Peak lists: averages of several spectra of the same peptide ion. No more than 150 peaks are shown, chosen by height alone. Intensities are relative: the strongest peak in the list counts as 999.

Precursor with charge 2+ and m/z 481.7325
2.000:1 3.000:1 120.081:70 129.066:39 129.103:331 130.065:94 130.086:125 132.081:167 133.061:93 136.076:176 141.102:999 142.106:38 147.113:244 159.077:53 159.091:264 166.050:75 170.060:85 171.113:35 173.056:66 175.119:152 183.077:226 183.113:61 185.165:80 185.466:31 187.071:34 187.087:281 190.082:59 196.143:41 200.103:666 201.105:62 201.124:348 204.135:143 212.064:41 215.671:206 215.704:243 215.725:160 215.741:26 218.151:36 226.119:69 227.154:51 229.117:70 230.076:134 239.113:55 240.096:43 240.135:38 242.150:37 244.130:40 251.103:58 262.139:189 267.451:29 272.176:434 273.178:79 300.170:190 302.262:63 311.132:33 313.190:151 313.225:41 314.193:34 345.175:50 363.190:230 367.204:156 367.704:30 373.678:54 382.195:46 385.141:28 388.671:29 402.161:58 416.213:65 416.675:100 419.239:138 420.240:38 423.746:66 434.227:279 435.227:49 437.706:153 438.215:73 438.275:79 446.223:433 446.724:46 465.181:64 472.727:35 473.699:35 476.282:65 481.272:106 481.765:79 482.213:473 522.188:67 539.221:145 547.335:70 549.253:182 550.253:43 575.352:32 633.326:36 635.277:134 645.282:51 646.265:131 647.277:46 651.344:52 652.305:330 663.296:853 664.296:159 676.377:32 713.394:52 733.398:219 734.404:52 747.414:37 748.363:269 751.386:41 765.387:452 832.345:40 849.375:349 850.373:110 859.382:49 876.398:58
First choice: LWNDATDK
Assignment confidence: 0.99
Molecular formula: C42H63N11O15 | Theoretical neutral mass: 961.4505 Da | Matched intensity: 32% | Order not shown by the fragments: none
Explained peaks: 147.113 y1, 262.139 y2, 363.190 y3, 434.227 y4, 549.253 y5, 663.296 y6, 849.375 y7, 300.170 b2, 129.103 y1-H2O, 130.086 y1-NH3, 244.130 y2-H2O, 345.175 y3-H2O, 416.213 y4-H2O, 645.282 y6-H2O, 646.265 y6-NH3, 832.345 y7-NH3, 416.675 y7-NH3++, 272.176 a2, 472.727 p-H2O++, 402.161 NDAT internal, 159.091 immonium W, 273.178 a2 isotope, 435.227 y4 isotope, 550.253 y5 isotope, 647.277 y6-NH3 isotope, 664.296 y6 isotope, 850.373 y7 isotope

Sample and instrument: The biological source of the sample is Escherichia coli. Fragmentation mode: HCD.